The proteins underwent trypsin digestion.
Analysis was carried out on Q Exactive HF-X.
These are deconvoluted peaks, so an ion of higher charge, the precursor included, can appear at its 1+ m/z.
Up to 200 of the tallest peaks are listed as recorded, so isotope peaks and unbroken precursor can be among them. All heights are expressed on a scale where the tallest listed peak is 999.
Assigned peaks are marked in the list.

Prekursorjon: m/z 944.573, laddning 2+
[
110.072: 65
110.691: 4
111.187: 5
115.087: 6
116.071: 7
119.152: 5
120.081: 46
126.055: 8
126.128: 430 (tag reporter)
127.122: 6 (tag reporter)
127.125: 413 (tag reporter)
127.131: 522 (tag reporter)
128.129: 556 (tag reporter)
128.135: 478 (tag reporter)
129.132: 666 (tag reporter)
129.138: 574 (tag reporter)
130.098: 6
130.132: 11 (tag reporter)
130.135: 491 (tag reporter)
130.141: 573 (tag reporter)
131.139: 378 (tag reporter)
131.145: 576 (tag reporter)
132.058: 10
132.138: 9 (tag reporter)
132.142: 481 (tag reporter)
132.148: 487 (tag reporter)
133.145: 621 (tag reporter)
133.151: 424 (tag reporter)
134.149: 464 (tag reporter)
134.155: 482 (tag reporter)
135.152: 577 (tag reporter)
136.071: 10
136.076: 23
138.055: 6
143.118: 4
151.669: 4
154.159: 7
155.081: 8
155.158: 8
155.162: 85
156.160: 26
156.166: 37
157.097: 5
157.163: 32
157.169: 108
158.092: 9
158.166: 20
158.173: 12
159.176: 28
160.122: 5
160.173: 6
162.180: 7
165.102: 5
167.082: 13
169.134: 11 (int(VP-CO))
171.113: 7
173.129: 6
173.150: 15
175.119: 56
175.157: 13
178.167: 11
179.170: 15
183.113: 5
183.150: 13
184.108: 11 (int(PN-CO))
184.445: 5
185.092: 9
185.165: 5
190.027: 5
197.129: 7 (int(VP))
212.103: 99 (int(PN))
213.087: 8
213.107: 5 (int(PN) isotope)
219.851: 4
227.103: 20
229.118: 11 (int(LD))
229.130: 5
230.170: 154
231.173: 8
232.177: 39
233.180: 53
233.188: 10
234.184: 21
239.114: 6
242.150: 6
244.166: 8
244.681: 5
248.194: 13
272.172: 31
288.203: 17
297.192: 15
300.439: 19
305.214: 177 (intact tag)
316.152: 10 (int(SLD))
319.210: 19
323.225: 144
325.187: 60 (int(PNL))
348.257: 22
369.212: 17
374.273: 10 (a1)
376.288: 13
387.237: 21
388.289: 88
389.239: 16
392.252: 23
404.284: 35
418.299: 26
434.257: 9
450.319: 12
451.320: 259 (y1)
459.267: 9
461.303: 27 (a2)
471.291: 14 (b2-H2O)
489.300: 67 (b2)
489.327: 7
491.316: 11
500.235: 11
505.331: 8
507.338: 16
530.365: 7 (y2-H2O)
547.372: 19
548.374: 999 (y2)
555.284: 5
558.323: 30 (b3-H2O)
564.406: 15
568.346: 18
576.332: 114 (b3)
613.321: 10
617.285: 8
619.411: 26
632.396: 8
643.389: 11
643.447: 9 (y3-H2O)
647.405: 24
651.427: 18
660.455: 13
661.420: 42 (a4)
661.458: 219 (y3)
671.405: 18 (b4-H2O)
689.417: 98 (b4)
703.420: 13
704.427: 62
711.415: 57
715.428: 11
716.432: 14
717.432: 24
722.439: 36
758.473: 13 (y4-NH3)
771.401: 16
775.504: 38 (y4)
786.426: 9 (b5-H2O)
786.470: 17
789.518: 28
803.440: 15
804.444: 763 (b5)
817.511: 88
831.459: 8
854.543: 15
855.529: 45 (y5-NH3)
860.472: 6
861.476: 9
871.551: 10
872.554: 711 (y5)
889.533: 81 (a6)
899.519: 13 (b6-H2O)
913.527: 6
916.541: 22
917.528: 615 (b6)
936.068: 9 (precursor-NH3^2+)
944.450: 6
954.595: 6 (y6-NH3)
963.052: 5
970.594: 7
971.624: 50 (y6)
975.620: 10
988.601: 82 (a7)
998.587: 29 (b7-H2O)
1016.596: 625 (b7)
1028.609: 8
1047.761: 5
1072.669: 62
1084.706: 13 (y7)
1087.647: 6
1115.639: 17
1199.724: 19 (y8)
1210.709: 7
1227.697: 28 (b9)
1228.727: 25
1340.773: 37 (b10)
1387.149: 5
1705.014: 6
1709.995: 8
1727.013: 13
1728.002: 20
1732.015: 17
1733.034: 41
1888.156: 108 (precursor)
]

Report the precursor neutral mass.
From (m/z − 1.00728) × 2 we get 1887.131 Da.

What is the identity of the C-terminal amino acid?
Lysine (K).

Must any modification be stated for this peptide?
Yes, the peptide has a TMTpro tag on the N-terminus and a TMTpro tag on K12.

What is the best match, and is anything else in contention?
[TMTpro]-PSSLDLVPNLPK[TMTpro]
Estimated confidence: 99%

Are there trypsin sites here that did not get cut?
It has none.

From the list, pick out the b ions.
b2, b3, b4, b5, b6, b7, b9 and b10.

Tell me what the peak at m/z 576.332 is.
The peak at m/z 576.332 is b3: the first 3 residues (PSS), charge 1+.